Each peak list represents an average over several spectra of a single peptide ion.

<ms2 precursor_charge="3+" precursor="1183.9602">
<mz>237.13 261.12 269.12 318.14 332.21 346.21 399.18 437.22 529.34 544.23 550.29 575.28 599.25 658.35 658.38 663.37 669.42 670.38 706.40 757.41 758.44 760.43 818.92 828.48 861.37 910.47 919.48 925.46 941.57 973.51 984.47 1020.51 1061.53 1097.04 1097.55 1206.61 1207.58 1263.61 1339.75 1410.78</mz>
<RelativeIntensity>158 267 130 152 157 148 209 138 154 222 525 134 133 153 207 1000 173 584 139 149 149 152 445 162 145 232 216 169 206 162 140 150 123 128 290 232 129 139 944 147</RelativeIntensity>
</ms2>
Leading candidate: HVLAELPPDSFGPYIISMATAPSDVLAVELLQR - strong, 90%
Elemental formula: C162H257N39O48S
Monoisotopic mass: 3548.8589 Da
Bond coverage: 14 of 32
Protein match: Phosphoenolpyruvate carboxylase 1 (PEP1, P04711)
Position in protein: 519-551
Ion assignments: 237.13: b2 | 261.12: int PY | 318.14: int GPY | 332.21: b3-H2O | 399.18: int PSDV | 529.34: y4 | 544.23: int PPDSF | 550.29: b5 | 658.38: y5 | 663.37: b6 | 670.38: y12++ | 760.43: b7 | 818.92: b15++ | 828.48: y7 | 941.57: y8 | 984.47: b18++ | 1061.53: b20-H2O++ | 1097.04: b21-H2O++ | 1097.55: b21-H2O++ isotope | 1206.61: b11 | 1263.61: b12 | 1339.75: y12 | 1410.78: y13

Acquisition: The sample was obtained from Zea mays. The spectra were recorded with CID fragmentation.